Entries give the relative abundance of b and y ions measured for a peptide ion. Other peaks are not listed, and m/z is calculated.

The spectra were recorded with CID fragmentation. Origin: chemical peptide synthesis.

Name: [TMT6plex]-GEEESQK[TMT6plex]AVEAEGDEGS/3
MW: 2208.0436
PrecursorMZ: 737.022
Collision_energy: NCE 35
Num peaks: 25
292.114 10 y3
407.141 20 y4
464.162 100 y5
545.277 20 b3
593.205 90 y6
623.838 210 b7^2
659.356 130 b8^2
660.828 30 y11^2
664.242 190 y7
674.319 80 b4
708.890 999 b9^2
724.857 10 y12^2
761.352 20 b5
768.373 40 y13^2
773.412 779 b10^2
793.285 200 y8
808.930 180 b11^2
873.452 829 b12^2
889.410 20 b6
892.353 30 y9
901.962 190 b13^2
959.476 280 b14^2
963.390 30 y10
1023.997 260 b15^2
1317.705 10 b8

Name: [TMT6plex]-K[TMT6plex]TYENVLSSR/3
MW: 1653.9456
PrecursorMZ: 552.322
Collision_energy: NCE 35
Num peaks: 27
175.119 120 y1
231.637 10 y4^2
262.151 30 y2
294.218 140 b1^2
344.742 170 b2^2
349.183 80 y3
402.714 20 y7^2
426.273 220 b3^2
462.267 200 y4
490.794 739 b4^2
534.770 120 y9^2
547.816 70 b5^2
561.336 110 y5
587.428 50 b1
597.350 999 b6^2
653.892 569 b7^2
675.378 330 y6
688.476 340 b2
697.408 280 b8^2
740.924 370 b9^2
804.421 210 y7
851.539 20 b3
967.484 100 y8
980.582 20 b4
1068.532 160 y9
1094.625 20 b5
1193.693 10 b6

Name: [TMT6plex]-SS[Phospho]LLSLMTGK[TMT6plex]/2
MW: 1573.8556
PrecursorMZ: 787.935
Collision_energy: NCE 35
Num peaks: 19
317.202 80 b1
376.276 170 y1
433.297 250 y2
484.201 110 b2
489.796 20 y7^2
534.345 440 y3
597.285 90 b3
665.385 609 y4
710.369 709 b4
778.469 889 y5
797.401 10 b5
865.501 999 y6
910.485 40 b6
978.586 659 y7
1041.525 200 b7
1091.670 809 y8
1142.573 30 b8
1199.594 20 b9
1258.668 50 y9

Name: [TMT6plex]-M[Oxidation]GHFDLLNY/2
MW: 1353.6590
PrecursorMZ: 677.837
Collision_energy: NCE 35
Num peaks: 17
296.124 100 y2
359.681 20 b4^2
377.206 20 b1
409.208 30 y3
417.194 460 b5^2
473.736 999 b6^2
522.292 20 y4
530.278 549 b7^2
571.286 90 b3
587.300 859 b8^2
637.319 90 y5
718.354 80 b4
784.388 20 y6
833.381 90 b5
946.465 170 b6
978.468 10 y8
1059.549 320 b7

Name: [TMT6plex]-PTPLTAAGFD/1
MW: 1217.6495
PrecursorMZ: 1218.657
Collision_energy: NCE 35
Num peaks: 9
428.271 230 b2
581.257 10 y6
638.407 310 b4
739.455 500 b5
791.393 110 y8
810.492 729 b6
881.529 769 b7
938.551 619 b8
1085.619 999 b9

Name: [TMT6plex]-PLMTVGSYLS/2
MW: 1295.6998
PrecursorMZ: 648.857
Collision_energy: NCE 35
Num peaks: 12
219.134 167 y2
382.197 83 y3
440.307 167 b2
526.251 416 y5
571.348 500 b3
625.319 416 y6
672.395 167 b4
726.367 167 y7
771.464 500 b5
828.485 167 b6
915.517 416 b7
1078.580 999 b8

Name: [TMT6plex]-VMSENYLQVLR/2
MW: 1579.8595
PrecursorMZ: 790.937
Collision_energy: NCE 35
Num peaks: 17
288.203 20 y2
329.239 390 b1
387.271 40 y3
460.279 280 b2
515.330 70 y4
547.311 140 b3
628.414 90 y5
676.354 360 b4
905.520 390 y7
953.460 509 b6
1034.563 150 y8
1066.544 310 b7
1121.595 480 y9
1194.603 300 b8
1252.635 999 y10
1293.671 210 b9
1406.755 190 b10

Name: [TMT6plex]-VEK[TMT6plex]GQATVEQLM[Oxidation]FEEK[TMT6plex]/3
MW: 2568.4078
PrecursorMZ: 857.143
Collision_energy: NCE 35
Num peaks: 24
376.276 174 y1
458.281 43 b2
500.813 87 b5^2
505.318 174 y2
536.332 130 b6^2
586.856 261 b7^2
634.361 217 y3
636.390 304 b8^2
700.911 565 b9^2
764.940 999 b10^2
781.429 391 y4
821.482 825 b11^2
895.000 174 b12^2
928.465 174 y5
968.534 130 b13^2
1033.056 174 b14^2
1041.549 87 y6
1056.574 43 y14^2
1071.656 43 b6
1097.577 130 b15^2
1169.607 43 y7
1271.772 43 b8
1298.650 87 y8
1400.815 43 b9

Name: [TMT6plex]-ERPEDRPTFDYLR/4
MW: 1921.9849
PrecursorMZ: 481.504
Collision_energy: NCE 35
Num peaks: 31
175.119 110 y1
258.161 130 b2^2
288.203 50 y2
338.184 60 b6^3
357.184 40 y5^2
359.213 60 b1
371.208 60 b4^2
394.868 20 y9^3
404.217 20 b8^3
428.722 160 b5^2
437.882 30 y10^3
451.266 450 y3
453.240 70 b9^3
456.235 110 y7^2
470.233 440 y11^3
491.583 999 b10^3
506.772 60 b6^2
515.314 20 b2
522.267 50 y12^3
534.285 130 y8^2
545.937 320 b11^3
566.293 220 y4
583.632 350 b12^3
591.799 130 y9^2
656.320 50 y10^2
704.846 230 y11^2
713.362 80 y5
736.870 80 b10^2
814.409 20 y6
818.402 50 b11^2
911.462 40 y7

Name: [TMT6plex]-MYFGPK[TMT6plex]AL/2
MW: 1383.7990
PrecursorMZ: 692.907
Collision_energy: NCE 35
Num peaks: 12
361.211 280 b1
512.805 120 y7^2
524.274 340 b2
560.397 30 y3
591.841 490 b6^2
627.359 999 b7^2
657.450 220 y4
671.342 350 b3
714.471 410 y5
728.364 160 b4
861.540 380 y6
1024.603 450 y7

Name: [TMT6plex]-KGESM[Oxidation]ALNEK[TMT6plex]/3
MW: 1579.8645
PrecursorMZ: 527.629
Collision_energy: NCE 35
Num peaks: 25
272.668 20 b3^2
310.184 30 y3^2
358.265 180 b1
366.726 30 y4^2
376.276 450 y1
389.702 50 b5^2
402.245 40 y5^2
415.287 30 b2
425.221 170 b6^2
475.763 40 y6^2
481.763 370 b7^2
505.318 559 y2
519.279 130 y7^2
538.784 130 b8^2
544.329 110 b3
583.800 20 y8^2
603.305 200 b9^2
612.311 20 y9^2
619.361 999 y3
631.361 50 b4
732.445 140 y4
778.397 30 b5
803.482 80 y5
849.434 60 b6
962.518 30 b7

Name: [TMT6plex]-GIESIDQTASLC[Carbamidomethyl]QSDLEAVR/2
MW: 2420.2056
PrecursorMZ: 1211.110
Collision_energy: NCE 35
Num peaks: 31
400.276 36 b2
474.267 36 y4
529.318 218 b3
587.351 509 y5
616.350 145 b4
674.830 36 y12^2
702.378 109 y6
729.434 73 b5
789.410 54 y7
844.461 999 b6
846.896 18 y15^2
917.469 91 y8
946.955 54 y17^2
972.520 218 b7
1011.476 54 y18^2
1068.018 73 y19^2
1073.568 91 b8
1077.499 236 y9
1144.605 182 b9
1190.583 164 y10
1231.637 54 b10
1277.615 272 y11
1344.721 54 b11
1348.653 127 y12
1449.700 164 y13
1504.751 36 b12
1577.759 381 y14
1692.786 164 y15
1834.869 200 b15
1892.902 109 y17
1947.953 18 b16